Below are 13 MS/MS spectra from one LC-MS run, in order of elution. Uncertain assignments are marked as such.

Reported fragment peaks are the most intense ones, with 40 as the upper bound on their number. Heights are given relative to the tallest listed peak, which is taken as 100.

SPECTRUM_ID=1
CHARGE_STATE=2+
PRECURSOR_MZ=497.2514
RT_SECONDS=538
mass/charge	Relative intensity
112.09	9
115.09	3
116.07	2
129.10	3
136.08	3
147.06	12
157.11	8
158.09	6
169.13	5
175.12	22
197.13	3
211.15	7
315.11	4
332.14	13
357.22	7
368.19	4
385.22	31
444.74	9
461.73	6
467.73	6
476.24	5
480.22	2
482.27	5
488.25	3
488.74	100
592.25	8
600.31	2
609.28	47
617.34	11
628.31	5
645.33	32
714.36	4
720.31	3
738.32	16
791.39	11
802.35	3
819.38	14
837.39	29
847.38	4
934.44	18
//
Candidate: RVEPYC[Propionamide]R
Posterior probability: 90%
Modified residues: propionamide on C6
Theoretical neutral mass: 992.4862 Da
Intensity explained: 80%
Taxon: Akkermansia muciniphila
Residues the ladder does not order: none
Fragment annotation:
ion	m/z
Imm-R-NH3	112.09
Imm-Y	136.08
y1-H2O	157.11
y1-NH3	158.09
y1	175.12
y2-NH3	332.14
a3	357.22
b3-NH3	368.19
b3	385.22
b4	482.27
parent-H2O++	488.25
parent-NH3++	488.74
y4-NH3	592.25
y4	609.28
a5	617.34
b5-NH3	628.31
b5	645.33
y5-H2O	720.31
y5	738.32
a6	791.39
b6-NH3	802.35
b6	819.38
y6	837.39

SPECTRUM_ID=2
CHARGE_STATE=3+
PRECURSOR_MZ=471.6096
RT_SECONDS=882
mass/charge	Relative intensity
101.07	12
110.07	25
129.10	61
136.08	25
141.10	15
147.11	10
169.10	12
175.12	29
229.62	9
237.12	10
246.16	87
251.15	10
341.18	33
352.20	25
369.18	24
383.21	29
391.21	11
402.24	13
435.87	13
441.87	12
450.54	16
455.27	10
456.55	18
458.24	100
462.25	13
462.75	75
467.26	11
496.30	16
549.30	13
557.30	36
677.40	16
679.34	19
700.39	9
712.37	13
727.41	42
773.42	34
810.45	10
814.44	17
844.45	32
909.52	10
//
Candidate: [Delta:H(2)C(2)]-LNHLVADKIHAR
Posterior probability: 85%
Modified residues: an acetaldehyde adduct on the N-terminus
Theoretical neutral mass: 1411.8048 Da
Intensity explained: 24%
Taxon: Akkermansia muciniphila
Residues the ladder does not order: L1-H3, A6-K8
Fragment annotation:
ion	m/z
Imm-H	110.07
y1	175.12
b2-NH3	237.12
y2	246.16
y3	383.21
b3	391.21
y8++	455.27
y4	496.30
y7	810.45
y8	909.52

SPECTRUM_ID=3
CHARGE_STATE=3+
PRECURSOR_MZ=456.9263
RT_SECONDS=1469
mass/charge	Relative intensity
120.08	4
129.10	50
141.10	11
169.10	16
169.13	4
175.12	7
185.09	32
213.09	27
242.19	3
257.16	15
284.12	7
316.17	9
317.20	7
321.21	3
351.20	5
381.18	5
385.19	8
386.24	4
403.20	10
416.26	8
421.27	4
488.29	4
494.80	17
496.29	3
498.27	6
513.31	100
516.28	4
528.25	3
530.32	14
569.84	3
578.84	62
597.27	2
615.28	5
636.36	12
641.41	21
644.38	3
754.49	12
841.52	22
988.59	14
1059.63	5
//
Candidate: PDPAFSLKPVAAR
Posterior probability: 99%
Modified residues: none
Theoretical neutral mass: 1367.7561 Da
Intensity explained: 85%
Taxon: Akkermansia muciniphila
Residues the ladder does not order: none
Fragment annotation:
ion	m/z
Imm-F	120.08
PA-CO internal	141.10
PA internal	169.10
y1	175.12
a2	185.09
b2	213.09
LK internal	242.19
y5++	257.16
DPA internal	284.12
PAF internal	316.17
y3	317.20
y6++	321.21
b4	381.18
PAFS internal	403.20
y4	416.26
y8++	421.27
y9++	494.80
y5-NH3	496.29
y5	513.31
PAFSL internal	516.28
b5	528.25
y10++	530.32
y11-H2O++	569.84
y11++	578.84
b6-H2O	597.27
b6	615.28
y12++	636.36
y6	641.41
PAFSLK internal	644.38
y7	754.49
y8	841.52
y9	988.59
y10	1059.63

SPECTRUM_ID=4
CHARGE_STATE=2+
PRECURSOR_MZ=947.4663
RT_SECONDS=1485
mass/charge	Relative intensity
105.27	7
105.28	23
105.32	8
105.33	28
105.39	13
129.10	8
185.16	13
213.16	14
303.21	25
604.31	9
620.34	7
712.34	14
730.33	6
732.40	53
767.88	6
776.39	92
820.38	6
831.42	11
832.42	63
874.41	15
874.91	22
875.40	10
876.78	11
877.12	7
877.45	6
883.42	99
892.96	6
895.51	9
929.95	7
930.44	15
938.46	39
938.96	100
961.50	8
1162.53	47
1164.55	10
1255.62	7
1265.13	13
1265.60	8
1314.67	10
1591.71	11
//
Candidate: NLDGC[Propionamide]RIGFDLGGSDRK
Posterior probability: 40%
Fragment annotation:
ion	m/z
y1-H2O	129.10
y2	303.21
b6	730.33
y7	732.40
y14++	776.39
b16++	874.41
b16++ isotope	874.91
parent-H2O++	938.46
parent-NH3++	938.96
b10	1162.53
b15	1591.71

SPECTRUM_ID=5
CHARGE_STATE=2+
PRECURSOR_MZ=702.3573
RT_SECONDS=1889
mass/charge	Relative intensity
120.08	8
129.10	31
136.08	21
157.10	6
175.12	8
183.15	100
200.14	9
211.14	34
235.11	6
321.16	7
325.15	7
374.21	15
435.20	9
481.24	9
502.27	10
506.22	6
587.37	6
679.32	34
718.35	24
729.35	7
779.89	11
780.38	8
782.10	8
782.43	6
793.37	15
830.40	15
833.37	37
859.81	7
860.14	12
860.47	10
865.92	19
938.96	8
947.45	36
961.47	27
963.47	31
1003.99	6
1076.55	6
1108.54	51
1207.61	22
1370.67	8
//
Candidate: GVGNLGLNPFNC[Propionamide]K
Posterior probability: 75%
Fragment annotation:
ion	m/z
Imm-F	120.08
a2	129.10
b2	157.10
y2	321.16
y3	435.20
b6-NH3	481.24
y5	679.32
y6	793.37
y8	963.47
y9	1076.55

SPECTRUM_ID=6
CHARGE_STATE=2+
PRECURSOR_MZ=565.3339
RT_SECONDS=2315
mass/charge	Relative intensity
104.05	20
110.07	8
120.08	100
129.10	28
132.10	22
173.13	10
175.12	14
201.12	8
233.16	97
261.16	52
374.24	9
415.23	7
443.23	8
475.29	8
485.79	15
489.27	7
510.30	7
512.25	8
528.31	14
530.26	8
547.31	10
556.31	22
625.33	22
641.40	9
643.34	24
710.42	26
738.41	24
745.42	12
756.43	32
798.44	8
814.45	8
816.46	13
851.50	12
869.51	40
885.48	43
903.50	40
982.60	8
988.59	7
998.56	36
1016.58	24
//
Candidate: FLLDKGAAS[Dehydrated]LL
Posterior probability: 55%
Fragment annotation:
ion	m/z
Imm-F	120.08
y1	132.10
a2	233.16
b2	261.16
b3	374.24
b4	489.27
y7	641.40
y8-H2O	738.41
b7	745.42
y8	756.43
b8-H2O	798.44
b8	816.46
y9-H2O	851.50
y9	869.51
b9	885.48
y10	982.60
b10	998.56

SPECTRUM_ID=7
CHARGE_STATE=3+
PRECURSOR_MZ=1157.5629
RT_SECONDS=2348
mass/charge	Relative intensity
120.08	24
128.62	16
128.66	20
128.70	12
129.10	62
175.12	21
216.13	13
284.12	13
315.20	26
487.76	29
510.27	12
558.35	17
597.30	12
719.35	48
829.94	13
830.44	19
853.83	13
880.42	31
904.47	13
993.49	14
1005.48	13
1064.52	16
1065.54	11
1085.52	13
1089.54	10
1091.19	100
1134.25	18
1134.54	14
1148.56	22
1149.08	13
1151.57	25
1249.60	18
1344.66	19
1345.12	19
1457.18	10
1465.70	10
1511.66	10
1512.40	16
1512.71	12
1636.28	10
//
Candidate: AKPIMLEPIMSVEASTPTDYQGDIMGDLNRR plus a sodium ion in place of a proton (+21.982 Da), site not determined
Posterior probability: 40%
Fragment annotation:
ion	m/z
y1	175.12
y8++	487.76
y4	558.35
y12++	719.35
y18++	1005.48
y9	1089.54
y29+++	1091.19
parent-H2O+++	1151.57
b27++	1457.18
y26++	1465.70
y29++	1636.28

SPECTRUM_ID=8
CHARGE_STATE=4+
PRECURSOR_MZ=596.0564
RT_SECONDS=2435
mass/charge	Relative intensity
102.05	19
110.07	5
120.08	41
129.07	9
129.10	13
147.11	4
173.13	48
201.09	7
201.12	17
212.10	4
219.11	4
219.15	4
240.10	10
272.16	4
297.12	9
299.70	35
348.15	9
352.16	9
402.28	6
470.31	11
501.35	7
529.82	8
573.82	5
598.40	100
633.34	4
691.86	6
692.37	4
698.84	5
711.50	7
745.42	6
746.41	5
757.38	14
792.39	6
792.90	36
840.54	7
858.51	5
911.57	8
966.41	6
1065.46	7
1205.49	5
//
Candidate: EQGMEDKFEEVFAEIPVVRK with an M+1 precursor
Posterior probability: 90%
Modified residues: none
Theoretical neutral mass: 2379.1780 Da
Intensity explained: 57%
Taxon: Akkermansia muciniphila
Residues the ladder does not order: E1-V11, V18-R19
Fragment annotation:
ion	m/z
a1	102.05
Imm-F	120.08
y1-H2O	129.10
y1	147.11
AE internal	201.09
FA internal	219.11
b2-H2O	240.10
b3-H2O	297.12
y5++	299.70
FAE internal	348.15
y3	402.28
y4	501.35
y9++	529.82
y5	598.40
y6	711.50
y7	840.54
y8	911.57
b10-H2O	1205.49

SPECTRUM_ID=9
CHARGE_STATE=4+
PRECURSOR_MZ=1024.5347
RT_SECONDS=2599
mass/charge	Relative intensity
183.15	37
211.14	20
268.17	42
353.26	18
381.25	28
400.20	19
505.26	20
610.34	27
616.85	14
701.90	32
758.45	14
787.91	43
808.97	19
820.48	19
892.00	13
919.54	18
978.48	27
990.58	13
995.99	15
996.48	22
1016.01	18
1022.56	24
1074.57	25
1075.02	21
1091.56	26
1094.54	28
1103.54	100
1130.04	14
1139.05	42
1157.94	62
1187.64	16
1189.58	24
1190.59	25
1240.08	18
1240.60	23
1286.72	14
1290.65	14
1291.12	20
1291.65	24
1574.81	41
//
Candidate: GLPIPC[Propionamide]KPLPIVCITTTAGTGTEADPWTVITKEDTQEK
Posterior probability: 35%
Fragment annotation:
ion	m/z
LP-CO internal	183.15
LP internal	211.14
b3	268.17
a4	353.26
b4	381.25
PC[Propionamide]K internal	400.20
y4	505.26
PIPC[Propionamide]K internal	610.34
b13++	701.90
b14++	758.45
y13++	787.91
b15++	808.97
y8	978.48
b9	990.58
y17++	995.99
y17++ isotope	996.48
y19++	1075.02
y9	1091.56
y20-H2O++	1094.54
y20++	1103.54
y21-H2O++	1130.04
y21++	1139.05
y22++	1189.58
y23++	1240.08
y13	1574.81

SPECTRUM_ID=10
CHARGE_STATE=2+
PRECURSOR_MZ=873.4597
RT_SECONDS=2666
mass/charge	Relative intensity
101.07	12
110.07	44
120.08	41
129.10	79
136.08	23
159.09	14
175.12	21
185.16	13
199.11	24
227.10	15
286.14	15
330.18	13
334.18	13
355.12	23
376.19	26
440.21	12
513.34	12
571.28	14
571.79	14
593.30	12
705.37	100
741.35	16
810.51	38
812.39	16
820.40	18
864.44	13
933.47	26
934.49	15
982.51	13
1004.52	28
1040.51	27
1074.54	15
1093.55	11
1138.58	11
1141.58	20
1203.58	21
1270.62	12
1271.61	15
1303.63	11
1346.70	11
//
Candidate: LLCLVEEVEHEYLR with an M+1 precursor
Posterior probability: 40%
Fragment annotation:
ion	m/z
Imm-H	110.07
Imm-Y	136.08
y1	175.12
b3	330.18
parent-NH3++	864.44
y8	1074.54
y9	1203.58

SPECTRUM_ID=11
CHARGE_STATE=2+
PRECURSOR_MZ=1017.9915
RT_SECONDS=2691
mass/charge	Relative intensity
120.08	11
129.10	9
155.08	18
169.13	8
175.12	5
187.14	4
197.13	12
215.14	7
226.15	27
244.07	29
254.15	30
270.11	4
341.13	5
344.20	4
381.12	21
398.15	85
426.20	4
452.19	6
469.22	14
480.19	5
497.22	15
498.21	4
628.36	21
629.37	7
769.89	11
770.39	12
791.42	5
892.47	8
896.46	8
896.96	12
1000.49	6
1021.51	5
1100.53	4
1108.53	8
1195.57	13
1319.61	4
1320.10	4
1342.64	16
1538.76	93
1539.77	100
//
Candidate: [Delta:H(2)C(2)]-CNPGVPVFSSETYPGWLR
Posterior probability: 85%
Modified residues: an acetaldehyde adduct on the N-terminus
Theoretical neutral mass: 2033.9669 Da
Intensity explained: 86%
Taxon: Akkermansia muciniphila
Residues the ladder does not order: C1-N2, P6-V7, P14-L17
Fragment annotation:
ion	m/z
Imm-F	120.08
PG internal	155.08
VP-CO internal	169.13
y1	175.12
VP internal	197.13
b2	244.07
PGV internal	254.15
b3	341.13
b4-NH3	381.12
b4	398.15
a5	469.22
b5-NH3	480.19
b5	497.22
y5	628.36
y13++	769.89
y13++ isotope	770.39
y6	791.42
y7	892.47
y16++	896.46
y16++ isotope	896.96
y8	1021.51
y9	1108.53
y10	1195.57
y11	1342.64
y13	1538.76
y13 isotope	1539.77

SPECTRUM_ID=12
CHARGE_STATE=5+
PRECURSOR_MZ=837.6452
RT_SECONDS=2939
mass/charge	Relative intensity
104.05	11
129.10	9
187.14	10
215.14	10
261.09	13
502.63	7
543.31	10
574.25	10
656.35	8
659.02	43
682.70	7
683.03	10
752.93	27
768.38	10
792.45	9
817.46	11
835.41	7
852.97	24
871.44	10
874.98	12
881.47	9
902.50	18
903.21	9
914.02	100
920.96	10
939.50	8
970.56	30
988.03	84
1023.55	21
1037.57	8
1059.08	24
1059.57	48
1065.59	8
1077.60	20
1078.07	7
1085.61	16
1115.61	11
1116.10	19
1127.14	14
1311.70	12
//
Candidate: ISMIFQDPMTSLNPYLTIGEQVAEPLVIHEGAGKKEAR with an M+1 precursor
Posterior probability: 55%
Fragment annotation:
ion	m/z
Imm-M	104.05
y14++	752.93
y15++	817.46
b7	835.41
y16++	852.97
y17++	902.50
y20++	1059.57
y21++	1116.10

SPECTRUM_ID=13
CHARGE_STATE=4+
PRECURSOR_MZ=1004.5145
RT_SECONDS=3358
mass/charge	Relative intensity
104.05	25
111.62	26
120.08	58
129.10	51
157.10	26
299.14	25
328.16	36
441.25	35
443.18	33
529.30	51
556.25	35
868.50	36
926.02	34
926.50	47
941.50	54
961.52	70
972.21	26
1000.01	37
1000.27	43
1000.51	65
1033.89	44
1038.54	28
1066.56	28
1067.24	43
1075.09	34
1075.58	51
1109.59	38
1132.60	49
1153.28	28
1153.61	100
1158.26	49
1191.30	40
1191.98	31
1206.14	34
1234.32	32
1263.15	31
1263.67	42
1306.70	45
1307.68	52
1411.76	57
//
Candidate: VNNIVFMGMGEPLSNFDNLADALEIITSHRGLEIGAR with an M+1 precursor
Posterior probability: 90%
Modified residues: none
Theoretical neutral mass: 4013.0139 Da
Intensity explained: 42%
Taxon: Akkermansia muciniphila
Residues the ladder does not order: V1-N3, V5-E11, P12-S14, N18-L19, A22-R37
Fragment annotation:
ion	m/z
Imm-M	104.05
Imm-F	120.08
b3	328.16
b4	441.25
y16++	868.50
y17++	926.02
y26+++	941.50
y18++	961.52
parent-NH3++++	1000.01
parent-NH3++++ isotope	1000.27
parent-NH3++++ 2nd isotope	1000.51
y20++	1075.09
y21++	1132.60
y22++	1206.14
y23++	1263.15
y26++	1411.76

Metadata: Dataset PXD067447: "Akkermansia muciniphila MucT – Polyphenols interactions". The sample derives from Akkermansia muciniphila ATCC BAA-835. Sample details: strain: MucT (ATCC BAA-835); material: cells; medium: basal medium; treatment: vehicle control; time: 21 h. The proteins were cleaved with trypsin. Instrument used: Orbitrap Exploris 480. Fragmentation used: HCD.